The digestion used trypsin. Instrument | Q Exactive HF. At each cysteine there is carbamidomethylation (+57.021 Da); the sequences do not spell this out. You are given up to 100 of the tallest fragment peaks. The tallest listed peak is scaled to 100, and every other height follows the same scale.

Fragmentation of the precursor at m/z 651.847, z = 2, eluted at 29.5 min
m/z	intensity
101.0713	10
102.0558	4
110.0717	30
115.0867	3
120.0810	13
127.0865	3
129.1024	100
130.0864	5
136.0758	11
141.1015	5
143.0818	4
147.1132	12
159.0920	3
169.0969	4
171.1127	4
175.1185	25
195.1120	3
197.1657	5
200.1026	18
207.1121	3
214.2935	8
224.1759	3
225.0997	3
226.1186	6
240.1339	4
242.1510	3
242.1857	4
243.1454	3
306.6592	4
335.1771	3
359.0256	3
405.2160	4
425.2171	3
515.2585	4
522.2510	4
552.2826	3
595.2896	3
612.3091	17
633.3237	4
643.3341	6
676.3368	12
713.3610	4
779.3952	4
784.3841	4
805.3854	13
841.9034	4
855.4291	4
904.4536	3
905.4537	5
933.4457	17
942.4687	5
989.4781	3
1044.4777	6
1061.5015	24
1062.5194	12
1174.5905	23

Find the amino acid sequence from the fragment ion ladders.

Taking the precursor at m/z 651.847 with its charge of 2+, we get a neutral mass of 1301.679 Da.

y series | from C-terminus | start H2O + H+ (19.018):
y1 175.1185: +156.1007 = R
y 676.3368: +501.2183 = unidentified residues
y 805.3854: +129.0486 = E
y 933.4457: +128.0603 = Q
y 1061.5015: +128.0558 = Q
y 1174.5905: +113.0890 = L/I
From the final y ion to the full peptide (MH+): 128.10 = K

The steps fix KLQQE<gap 501.2183>R, where a mass stands for residues that they leave open. I and L are not distinguished.

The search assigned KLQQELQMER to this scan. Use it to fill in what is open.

501.2183 Da is LQME, whose residues add up to 501.226.
Peptide mass: 1301.676 Da (calculated).

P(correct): 0.99
Matched peaks: y1+ (175.1185), y8+ (1061.5015), y9+ (1174.5905), y7+ (933.4457), y6+ (805.3854), y5+ (676.3368), Q immonium (101.0713), y8-NH3+ (1044.4777), p-NH3++ (643.3341), b2+ (242.1857), y8-H2O++ (522.2510), E immonium (102.0558), b2-H2O+ (224.1759)